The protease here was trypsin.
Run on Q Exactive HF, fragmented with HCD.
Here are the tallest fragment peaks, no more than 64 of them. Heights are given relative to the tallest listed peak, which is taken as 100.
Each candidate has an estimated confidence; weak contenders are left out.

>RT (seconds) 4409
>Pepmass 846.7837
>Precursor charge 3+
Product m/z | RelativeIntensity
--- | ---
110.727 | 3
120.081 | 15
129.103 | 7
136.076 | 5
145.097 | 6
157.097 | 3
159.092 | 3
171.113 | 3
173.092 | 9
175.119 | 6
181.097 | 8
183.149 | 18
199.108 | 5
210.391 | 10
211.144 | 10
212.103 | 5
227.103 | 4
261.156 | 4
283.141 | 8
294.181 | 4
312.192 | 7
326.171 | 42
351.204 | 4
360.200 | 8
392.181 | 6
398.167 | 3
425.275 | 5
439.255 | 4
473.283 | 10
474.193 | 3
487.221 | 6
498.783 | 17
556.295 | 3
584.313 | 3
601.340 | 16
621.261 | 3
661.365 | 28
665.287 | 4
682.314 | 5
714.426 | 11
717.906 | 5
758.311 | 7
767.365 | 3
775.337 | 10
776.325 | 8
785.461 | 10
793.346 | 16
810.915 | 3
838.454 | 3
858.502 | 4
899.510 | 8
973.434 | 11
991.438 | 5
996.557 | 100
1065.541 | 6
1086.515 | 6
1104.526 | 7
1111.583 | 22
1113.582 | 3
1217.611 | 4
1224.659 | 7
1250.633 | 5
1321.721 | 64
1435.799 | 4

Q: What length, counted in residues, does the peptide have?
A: Residues: 24.

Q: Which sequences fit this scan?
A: TAFSSNGQPTIIPLDPNAIQLGQR
P(correct): 0.99

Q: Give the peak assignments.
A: {"imm(F)": 120.081, "a2": 145.097, "int. LG": 171.113, "b2": 173.092, "y1": 175.119, "int. PT-H2O": 181.097, "int. IP-CO": 183.149, "int. PT": 199.108, "int. IP": 211.144, "int. PN": 212.103, "int. GQP": 283.141, "int. PTI-H2O": 294.181, "int. PTI": 312.192, "int. PLD": 326.171, "y3": 360.200, "int. DPNA": 398.167, "int. PTII": 425.275, "int. IPLD": 439.255, "y4": 473.283, "y9++": 498.783, "y10++": 556.295, "y5-NH3": 584.313, "y5": 601.340, "y12++": 661.365, "b7": 665.287, "y6": 714.426, "y13++": 717.906, "b8-H2O": 775.337, "b8-NH3": 776.325, "y7": 785.461, "b8": 793.346, "y8": 899.510, "b10-H2O": 973.434, "b10": 991.438, "y9": 996.557, "b11-H2O": 1086.515, "b11": 1104.526, "y10": 1111.583, "b12": 1217.611, "y11": 1224.659, "y12": 1321.721}

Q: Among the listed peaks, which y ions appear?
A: y1, y3, y4, y5, y6, y7, y8, y9, y10, y11, y12 and y13.

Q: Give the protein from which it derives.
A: Metalloendopeptidase (LOC116293897, A0A6P8HLH9, Actinia tenebrosa), residues 213 to 236.

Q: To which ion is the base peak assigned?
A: The ion y9 accounts for m/z 996.557: the last 9 residues (PNAIQLGQR), charge 1+.